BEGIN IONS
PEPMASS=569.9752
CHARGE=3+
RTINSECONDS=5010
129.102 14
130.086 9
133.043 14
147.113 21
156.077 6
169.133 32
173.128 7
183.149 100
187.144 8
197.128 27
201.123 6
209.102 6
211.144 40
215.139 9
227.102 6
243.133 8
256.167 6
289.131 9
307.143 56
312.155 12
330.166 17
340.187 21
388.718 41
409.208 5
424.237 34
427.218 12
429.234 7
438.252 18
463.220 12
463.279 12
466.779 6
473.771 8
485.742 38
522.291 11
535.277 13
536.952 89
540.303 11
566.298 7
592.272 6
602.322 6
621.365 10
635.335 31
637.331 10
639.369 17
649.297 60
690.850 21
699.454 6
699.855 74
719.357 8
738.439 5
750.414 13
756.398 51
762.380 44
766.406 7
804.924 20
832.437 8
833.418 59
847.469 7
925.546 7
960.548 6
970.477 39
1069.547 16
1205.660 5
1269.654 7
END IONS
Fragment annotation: [(129.102, "y(1)-H2O+"), (130.086, "y(1)-NH3+"), (133.043, "Imm-C(cam)"), (147.113, "y(1)+"), (169.133, "a(2)+"), (173.128, "int. SI-CO"), (183.149, "int. PI-CO"), (197.128, "b(2)+"), (201.123, "int. SI"), (209.102, "int. HA"), (211.144, "int. PI"), (215.139, "int. IE-CO"), (243.133, "int. IE"), (289.131, "y(2)-H2O+"), (307.143, "y(2)+"), (312.155, "int. IES-H2O"), (330.166, "int. IES"), (340.187, "int. PIE"), (427.218, "int. PIES"), (429.234, "int. ESIV"), (438.252, "b(8)++"), (473.771, "b(9)++"), (485.742, "y(9)++"), (535.277, "y(10)++"), (536.952, "y(15)+++"), (540.303, "int. PIESI"), (592.272, "y(5)+"), (621.365, "b(6)-H2O+"), (635.335, "y(12)++"), (639.369, "b(6)+"), (649.297, "y(6)+"), (690.850, "y(13)-H2O++"), (699.855, "y(13)++"), (738.439, "b(7)+"), (756.398, "y(14)++"), (762.380, "y(7)+"), (804.924, "y(15)++"), (833.418, "y(8)+"), (970.477, "y(9)+"), (1069.547, "y(10)+"), (1269.654, "y(12)+")]
Possible identities:
1. VPIESIVHAIGEGVC[Carbamidomethyl]K (99%)
Modifications: carbamidomethylation on C15; Calculated mass: 1706.9025 Da; Mass error: +0.7 ppm; Share of listed intensity explained: 82%; Bond coverage: 12 of 15; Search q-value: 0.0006; Taxon: Giardia intestinalis; Neutral mass: 1706.904 Da; Cleavage: one end was not made by the enzyme; Stretches of unproven order: S5-I6, E12-V14

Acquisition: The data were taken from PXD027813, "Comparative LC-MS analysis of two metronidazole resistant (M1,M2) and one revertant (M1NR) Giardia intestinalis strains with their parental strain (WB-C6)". The sample comes from Giardia lamblia ATCC 50803. Cleavage enzyme: trypsin. MS2 spectra: HCD, acquired on Q Exactive Plus.